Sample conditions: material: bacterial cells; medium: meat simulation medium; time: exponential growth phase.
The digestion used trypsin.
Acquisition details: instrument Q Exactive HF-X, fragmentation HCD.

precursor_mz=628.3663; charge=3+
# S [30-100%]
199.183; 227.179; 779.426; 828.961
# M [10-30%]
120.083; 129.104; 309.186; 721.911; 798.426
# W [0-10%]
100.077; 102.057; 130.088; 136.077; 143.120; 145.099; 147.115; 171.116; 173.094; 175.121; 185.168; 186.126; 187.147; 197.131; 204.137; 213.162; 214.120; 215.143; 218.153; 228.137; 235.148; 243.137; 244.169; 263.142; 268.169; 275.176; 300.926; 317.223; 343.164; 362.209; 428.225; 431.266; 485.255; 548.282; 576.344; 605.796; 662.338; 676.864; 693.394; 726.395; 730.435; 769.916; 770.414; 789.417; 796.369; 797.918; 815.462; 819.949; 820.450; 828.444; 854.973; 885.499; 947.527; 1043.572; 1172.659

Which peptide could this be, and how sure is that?
  LIVN[Deamidated]GGRPLSGEITISGAK (0.99)

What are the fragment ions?
102.057 Imm-E | 129.104 y1-H2O | 130.088 y1-NH3 | 147.115 y1 | 173.094 y4-NH3^2 | 185.168 int. IV-CO | 187.147 int. IT-CO | 197.131 int. IT-H2O | 199.183 a2 | 213.162 int. IV | 215.143 int. IT | 218.153 y2 | 227.179 b2 | 243.137 int. EI | 275.176 y3 | 362.209 y4 | 576.344 y6 | 693.394 y14^2 | 721.911 y15^2 | 770.414 y16-H2O^2 | 779.426 y16^2 | 819.949 y17-H2O^2 | 820.450 y17-NH3^2 | 828.961 y17^2 | 885.499 y18^2 | 1172.659 y12

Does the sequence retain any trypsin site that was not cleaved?
No missed cleavages.

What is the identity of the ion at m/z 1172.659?
Peak at m/z 1172.659, assigned y12: the last 12 residues (PLSGEITISGAK), charge 1+.

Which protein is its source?
UDP-N-acetylglucosamine 1-carboxyvinyltransferase (murA, A0AAW9K6L0, Carnobacterium maltaromaticum), residues 4 to 22.

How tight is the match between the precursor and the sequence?
The mass error is +13.1 ppm, as the calculated m/z is 628.3581.